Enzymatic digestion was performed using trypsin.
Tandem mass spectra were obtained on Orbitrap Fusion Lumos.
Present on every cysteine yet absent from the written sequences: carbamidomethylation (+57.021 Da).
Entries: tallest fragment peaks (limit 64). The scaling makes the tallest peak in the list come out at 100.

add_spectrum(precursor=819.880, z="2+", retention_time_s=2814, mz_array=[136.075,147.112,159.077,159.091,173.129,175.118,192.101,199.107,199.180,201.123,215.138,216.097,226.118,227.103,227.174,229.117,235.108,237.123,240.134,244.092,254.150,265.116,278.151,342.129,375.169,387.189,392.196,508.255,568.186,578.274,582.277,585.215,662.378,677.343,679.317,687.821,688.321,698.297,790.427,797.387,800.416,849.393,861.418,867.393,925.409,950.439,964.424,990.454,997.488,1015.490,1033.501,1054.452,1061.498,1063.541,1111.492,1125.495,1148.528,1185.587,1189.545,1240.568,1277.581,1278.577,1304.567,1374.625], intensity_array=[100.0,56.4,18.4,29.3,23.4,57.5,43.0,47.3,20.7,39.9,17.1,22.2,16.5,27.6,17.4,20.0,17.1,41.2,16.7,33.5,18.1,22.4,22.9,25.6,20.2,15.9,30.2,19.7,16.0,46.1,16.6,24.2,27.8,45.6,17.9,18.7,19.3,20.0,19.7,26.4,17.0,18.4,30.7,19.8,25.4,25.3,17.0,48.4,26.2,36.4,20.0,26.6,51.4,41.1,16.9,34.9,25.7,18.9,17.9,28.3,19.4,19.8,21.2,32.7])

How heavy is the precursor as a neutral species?
1637.745 Da, obtained as 2 × (m/z − 1.00728).

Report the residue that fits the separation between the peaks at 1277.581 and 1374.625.
gap=97.044; residue=proline (P); residue mass=97.053

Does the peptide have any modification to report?
No, nothing to report.

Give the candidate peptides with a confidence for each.
YTPEDNEIVWNMK, very strong

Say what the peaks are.
immonium Y 136.08, y1 147.11, immonium W 159.09, a2 237.12, b2 265.12, y2 278.15, PED internal 342.13, y3-NH3 375.17, y3 392.20, y8-H2O(2+) 508.26, y4 578.27, PEDNE internal 585.22, y5 677.34, y11(2+) 687.82, y11(2+) iso1 688.32, PEDNEI internal 698.30, y6 790.43, y8-H2O 1015.49, y8 1033.50, y9 1148.53, y10 1277.58, y10 iso1 1278.58, y11 1374.63